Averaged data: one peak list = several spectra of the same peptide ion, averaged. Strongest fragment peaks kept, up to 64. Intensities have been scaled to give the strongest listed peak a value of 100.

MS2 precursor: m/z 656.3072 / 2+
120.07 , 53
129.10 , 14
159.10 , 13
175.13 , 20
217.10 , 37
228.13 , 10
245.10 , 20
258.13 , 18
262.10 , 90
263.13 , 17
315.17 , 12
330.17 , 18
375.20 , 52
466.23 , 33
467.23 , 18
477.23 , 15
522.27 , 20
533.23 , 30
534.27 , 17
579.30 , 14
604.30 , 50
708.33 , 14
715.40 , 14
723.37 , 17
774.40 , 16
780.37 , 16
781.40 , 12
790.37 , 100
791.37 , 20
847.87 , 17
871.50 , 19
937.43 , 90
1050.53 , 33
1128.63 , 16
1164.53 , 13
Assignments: 120.07 = immonium F, 129.10 = y1-H2O, 245.10 = y2-NH3, 262.10 = y2, 375.20 = b4, 522.27 = b5, 533.23 = y5, 790.37 = y8, 791.37 = y8 isotope, 937.43 = y9, 1050.53 = b11
Best candidate: CPACFVGTITGDK (0.90)
Modifications: none

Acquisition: The sample originates from Rattus norvegicus. Fragmented using CID. MS2 resolution: low (0.5 m/z tolerance).